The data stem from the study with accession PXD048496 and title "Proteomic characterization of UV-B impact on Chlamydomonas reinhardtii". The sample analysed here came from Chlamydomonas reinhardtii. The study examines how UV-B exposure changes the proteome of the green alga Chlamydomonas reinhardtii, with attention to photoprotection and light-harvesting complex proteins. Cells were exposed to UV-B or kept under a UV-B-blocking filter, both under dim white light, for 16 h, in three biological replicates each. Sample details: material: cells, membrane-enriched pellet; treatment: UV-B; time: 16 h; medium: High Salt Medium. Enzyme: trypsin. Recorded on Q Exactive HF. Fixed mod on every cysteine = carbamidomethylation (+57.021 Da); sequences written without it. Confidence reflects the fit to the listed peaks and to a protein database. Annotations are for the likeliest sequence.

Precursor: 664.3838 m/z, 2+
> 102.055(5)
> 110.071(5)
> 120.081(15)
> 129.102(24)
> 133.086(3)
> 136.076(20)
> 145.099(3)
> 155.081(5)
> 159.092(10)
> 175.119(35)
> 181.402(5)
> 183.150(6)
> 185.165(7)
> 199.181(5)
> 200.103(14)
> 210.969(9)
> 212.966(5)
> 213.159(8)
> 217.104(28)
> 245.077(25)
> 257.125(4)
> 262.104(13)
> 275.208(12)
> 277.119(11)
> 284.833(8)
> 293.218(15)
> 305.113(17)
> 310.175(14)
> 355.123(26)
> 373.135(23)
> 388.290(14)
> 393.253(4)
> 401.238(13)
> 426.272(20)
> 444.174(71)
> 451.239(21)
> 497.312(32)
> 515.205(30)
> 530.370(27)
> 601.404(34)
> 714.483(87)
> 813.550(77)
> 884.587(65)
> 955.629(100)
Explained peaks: 275.208 y2; 388.290 y3; 530.370 y5; 601.404 y6; 714.483 y7; 813.550 y8; 884.587 y9; 955.629 y10; 245.077 b2; 373.135 b3; 444.174 b4; 515.205 b5; 129.102 y1-H2O; 355.123 b3-H2O; 185.165 internal VL-CO; 200.103 internal QA; 213.159 internal VL; 102.055 immonium E
First choice: [Formyl]-SEQAAVLAAAIKK (0.85)
Modifications: formylation on the N-terminus
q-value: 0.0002
Protein's organism: Chlamydomonas reinhardtii